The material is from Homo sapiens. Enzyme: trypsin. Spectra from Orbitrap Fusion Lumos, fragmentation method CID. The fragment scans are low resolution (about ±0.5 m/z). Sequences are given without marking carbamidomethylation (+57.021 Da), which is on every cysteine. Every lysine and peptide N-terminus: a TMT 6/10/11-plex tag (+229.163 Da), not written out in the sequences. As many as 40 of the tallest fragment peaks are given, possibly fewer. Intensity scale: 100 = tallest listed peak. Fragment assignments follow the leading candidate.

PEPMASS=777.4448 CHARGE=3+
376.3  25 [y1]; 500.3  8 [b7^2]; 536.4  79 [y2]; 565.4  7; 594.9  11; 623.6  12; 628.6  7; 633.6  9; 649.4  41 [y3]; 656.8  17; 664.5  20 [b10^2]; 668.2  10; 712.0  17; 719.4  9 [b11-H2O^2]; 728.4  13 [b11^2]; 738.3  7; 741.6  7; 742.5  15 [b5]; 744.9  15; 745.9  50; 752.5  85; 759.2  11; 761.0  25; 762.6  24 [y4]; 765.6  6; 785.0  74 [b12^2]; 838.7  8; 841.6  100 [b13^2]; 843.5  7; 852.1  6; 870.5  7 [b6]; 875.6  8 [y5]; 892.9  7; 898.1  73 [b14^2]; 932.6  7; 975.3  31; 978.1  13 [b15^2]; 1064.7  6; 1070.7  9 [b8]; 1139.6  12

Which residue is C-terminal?
K (lysine).

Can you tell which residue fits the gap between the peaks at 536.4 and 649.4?
The residue mass of leucine or isoleucine (L/I) is 113.1, which matches the gap of 113.0.

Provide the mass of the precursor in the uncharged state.
It is 2329.313 Da, since (m/z − 1.00728) × 3 gives that value.

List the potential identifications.
* VLQATQEAQEQLLLCK: 99%

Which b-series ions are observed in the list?
b5, b6, b7, b8, b10, b11, b12, b13, b14 and b15.

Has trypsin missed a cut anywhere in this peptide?
There are none.